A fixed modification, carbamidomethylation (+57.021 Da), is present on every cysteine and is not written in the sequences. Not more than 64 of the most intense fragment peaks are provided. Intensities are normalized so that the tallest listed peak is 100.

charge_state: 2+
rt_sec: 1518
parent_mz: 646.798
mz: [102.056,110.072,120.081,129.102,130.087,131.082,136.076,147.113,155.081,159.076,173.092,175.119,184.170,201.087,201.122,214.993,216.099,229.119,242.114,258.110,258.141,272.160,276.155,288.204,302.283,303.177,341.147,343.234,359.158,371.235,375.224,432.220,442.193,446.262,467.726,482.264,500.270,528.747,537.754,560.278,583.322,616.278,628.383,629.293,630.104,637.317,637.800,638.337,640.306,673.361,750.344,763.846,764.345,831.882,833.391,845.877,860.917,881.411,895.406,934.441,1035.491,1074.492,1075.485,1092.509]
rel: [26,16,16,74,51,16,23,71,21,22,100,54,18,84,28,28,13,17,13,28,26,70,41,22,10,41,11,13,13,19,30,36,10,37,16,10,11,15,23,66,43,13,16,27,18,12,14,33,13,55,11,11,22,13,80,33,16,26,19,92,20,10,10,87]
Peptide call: AEGTTCLQEQR
Conf.: 99%
Alternative assignments: none
Chemical formula: C50H85N17O21S
Calculated mass: 1291.5827 Da
Bonds covered: 9 of 10
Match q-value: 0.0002
Source protein: FeS assembly protein SufD (Esi_0038_0073, D8LLY7)
Neutral mass: 1291.581 Da
Residues the ladder does not order: A1-E2
Fragment annotation: 102.056 [Imm-E], 131.082 [int GT-CO], 159.076 [int GT], 173.092 [a_2], 175.119 [y_1], 201.087 [b_2], 258.110 [b_3], 303.177 [y_2], 341.147 [b_4-H2O], 359.158 [b_4], 432.220 [y_3], 442.193 [b_5-H2O], 467.726 [y_7++], 537.754 [y_9-H2O++], 560.278 [y_4], 637.800 [precursor-H2O++], 673.361 [y_5], 833.391 [y_6], 934.441 [y_7], 1035.491 [y_8], 1074.492 [y_9-H2O], 1075.485 [y_9-NH3], 1092.509 [y_9]

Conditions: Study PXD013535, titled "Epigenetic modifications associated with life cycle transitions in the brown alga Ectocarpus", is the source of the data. Sample source (organism): Ectocarpus siliculosus. Sample conditions: strain: Ec32; material: histones from isolated nuclei; extract: acid-extracted histones, SDS-PAGE gel band, protease digest. Digestion of the proteins employed trypsin. For these measurements the instrument was Q Exactive HF-X and fragmentation was done by HCD.